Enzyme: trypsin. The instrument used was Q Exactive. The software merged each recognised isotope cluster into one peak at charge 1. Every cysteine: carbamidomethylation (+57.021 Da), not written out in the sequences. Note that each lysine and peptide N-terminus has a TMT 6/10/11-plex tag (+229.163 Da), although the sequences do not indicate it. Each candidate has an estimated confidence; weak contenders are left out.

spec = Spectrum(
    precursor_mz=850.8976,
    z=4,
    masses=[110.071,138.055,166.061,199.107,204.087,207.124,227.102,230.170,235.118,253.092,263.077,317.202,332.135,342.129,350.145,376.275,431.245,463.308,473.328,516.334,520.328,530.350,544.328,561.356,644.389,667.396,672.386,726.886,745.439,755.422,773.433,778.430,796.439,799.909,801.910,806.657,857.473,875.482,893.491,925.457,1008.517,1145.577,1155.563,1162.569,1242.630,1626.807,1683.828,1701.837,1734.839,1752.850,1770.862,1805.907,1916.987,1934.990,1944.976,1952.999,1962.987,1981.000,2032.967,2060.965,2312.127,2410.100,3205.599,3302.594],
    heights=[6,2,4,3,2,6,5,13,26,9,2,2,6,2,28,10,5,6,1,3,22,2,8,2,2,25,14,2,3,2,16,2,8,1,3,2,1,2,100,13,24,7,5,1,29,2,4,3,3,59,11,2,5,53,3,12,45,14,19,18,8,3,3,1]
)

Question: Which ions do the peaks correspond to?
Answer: 110.071 = H immonium; 199.107 = int(TP); 207.124 = int(PH-28); 227.102 = int(PE); 230.170 = tag ion; 235.118 = int(PH); 253.092 = int(HD); 317.202 = b1; 342.129 = int(DPE); 350.145 = int(PHD); 376.275 = y1; 431.245 = b3; 463.308 = y2; 516.334 = a4; 520.328 = y3; 544.328 = b4; 644.389 = a5; 667.396 = y4; 672.386 = b5; 726.886 = y11^2; 745.439 = a6; 755.422 = b6-18; 773.433 = b6; 778.430 = y5-18; 796.439 = y5; 875.482 = y6-18; 893.491 = y6; 1008.517 = y7; 1145.577 = y8; 1242.630 = y9; 1626.807 = b13-98; 1683.828 = b14-98; 2060.965 = b17-98; 2410.100 = b20-98

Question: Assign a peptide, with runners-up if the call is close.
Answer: SGGLQTPECLS[+79.9663]REGS[+79.9663]PIPHDPEFGSK
P(correct): 90%
Also possible: SGGLQT[+79.9663]PECLSREGS[+79.9663]PIPHDPEFGSK, probability 5%

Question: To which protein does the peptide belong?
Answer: Forkhead box protein K1 (FOXK1, P85037), residues 431 to 456.

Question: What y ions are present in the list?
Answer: y1, y2, y3, y4, y5, y6, y7, y8, y9 and y11.

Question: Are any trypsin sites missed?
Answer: Total missed: 1 (after R12).

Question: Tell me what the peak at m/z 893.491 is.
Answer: It is y6 at m/z 893.491: the last 6 residues (PEFGSK), charge 1+.